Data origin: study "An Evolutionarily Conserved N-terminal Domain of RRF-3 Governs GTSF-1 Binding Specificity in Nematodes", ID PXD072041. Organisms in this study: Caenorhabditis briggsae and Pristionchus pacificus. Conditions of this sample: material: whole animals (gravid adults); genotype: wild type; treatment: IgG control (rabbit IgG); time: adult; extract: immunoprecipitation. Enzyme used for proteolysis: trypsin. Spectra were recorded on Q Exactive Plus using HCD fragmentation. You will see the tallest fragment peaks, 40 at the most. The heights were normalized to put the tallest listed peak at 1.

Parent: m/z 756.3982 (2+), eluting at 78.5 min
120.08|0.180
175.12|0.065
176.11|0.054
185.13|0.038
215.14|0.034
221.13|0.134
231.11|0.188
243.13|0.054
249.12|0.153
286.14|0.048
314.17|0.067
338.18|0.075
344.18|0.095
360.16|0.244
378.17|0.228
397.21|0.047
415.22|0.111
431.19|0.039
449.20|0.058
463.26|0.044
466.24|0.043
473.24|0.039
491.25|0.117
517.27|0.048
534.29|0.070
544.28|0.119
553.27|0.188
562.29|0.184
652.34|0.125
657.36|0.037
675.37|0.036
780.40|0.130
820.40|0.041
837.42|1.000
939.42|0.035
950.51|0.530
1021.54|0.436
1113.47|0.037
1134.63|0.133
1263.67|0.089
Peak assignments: 175.12: y1; 338.18: y2; 466.24: y3; 553.27: y4; 652.34: y5; 780.40: y6; 837.42: y7; 950.51: y8; 1021.54: y9; 1134.63: y10; 1263.67: y11; 249.12: b2; 378.17: b3; 491.25: b4; 562.29: b5; 675.37: b6; 820.40: y7-17; 231.11: b2-18; 360.16: b3-18; 473.24: b4-18; 544.28: b5-18; 657.36: b6-18; 221.13: a2; 463.26: a4; 534.29: a5; 185.13: internal-LA; 215.14: internal-EL-28; 243.13: internal-EL; 314.17: internal-ELA; 344.18: internal-TEL; 415.22: internal-TELA; 120.08: imm. F
Peptide: FTELAIGQVSQYR (0.99)
Formula: C68H106N18O21; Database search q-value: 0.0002; Measured neutral mass: 1510.782 Da